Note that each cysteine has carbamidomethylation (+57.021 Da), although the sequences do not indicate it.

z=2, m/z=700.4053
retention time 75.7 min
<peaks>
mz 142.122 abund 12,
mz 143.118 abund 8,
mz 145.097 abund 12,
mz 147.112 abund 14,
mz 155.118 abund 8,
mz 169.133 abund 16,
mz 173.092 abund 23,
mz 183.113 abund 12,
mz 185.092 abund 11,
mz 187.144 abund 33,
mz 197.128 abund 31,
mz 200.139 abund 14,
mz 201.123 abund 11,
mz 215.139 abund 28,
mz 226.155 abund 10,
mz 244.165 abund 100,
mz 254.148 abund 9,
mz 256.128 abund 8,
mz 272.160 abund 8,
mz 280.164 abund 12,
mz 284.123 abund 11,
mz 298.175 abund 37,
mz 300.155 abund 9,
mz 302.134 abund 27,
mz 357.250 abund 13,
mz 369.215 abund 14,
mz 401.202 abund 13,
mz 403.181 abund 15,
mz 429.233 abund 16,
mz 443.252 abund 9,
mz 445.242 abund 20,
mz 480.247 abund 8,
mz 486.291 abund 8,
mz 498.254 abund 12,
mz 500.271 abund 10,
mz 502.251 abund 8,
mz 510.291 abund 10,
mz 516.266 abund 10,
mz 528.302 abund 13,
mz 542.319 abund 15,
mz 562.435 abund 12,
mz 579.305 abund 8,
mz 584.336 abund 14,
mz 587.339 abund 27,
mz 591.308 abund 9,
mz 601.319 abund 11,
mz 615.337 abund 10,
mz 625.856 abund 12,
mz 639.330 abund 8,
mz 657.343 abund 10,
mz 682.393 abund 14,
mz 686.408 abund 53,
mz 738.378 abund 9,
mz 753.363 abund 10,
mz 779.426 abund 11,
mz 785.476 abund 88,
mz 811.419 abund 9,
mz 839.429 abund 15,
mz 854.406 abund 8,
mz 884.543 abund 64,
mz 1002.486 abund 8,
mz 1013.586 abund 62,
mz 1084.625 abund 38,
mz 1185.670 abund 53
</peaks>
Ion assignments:
147.112	y1
244.165	y2
357.250	y3
486.291	y4
587.339	y5
686.408	y6
785.476	y7
884.543	y8
1013.586	y9
1084.625	y10
1185.670	y11
215.139	b2
516.266	b5
615.337	b6
226.155	y2-H2O
584.336	y11-H2O 2+
197.128	b2-H2O
298.175	b3-H2O
369.215	b4-H2O
498.254	b5-H2O
187.144	a2
145.097	int. TA-CO
173.092	int. TA
183.113	int. VT-H2O
201.123	int. VT
284.123	int. TAE-H2O
300.155	int. AEV
302.134	int. TAE
401.202	int. TAEV
403.181	int. TTAE
429.233	int. VVTE
443.252	int. VTEI
Proposed peptides:
- LTTAEVVVTEIPK - confident
Mods: none; Calculated monoisotopic mass: 1398.7970 Da; Precursor error: -0.7 ppm; Backbone bonds with an ion: 11 of 12; Protein match: 60 kDa heat shock protein, mitochondrial (HSPD1, P10809); Location: 539-551; Precursor neutral mass: 1398.796 Da

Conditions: The sample under study is from Homo sapiens. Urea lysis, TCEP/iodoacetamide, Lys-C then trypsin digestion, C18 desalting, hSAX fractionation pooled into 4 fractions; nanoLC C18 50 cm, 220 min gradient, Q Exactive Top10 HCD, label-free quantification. The sample: strain: NB4; material: cells; medium: RPMI-1640; method: label-free nanoLC-MS/MS, Q Exactive, Top10 HCD. The peptide ions were fragmented by HCD.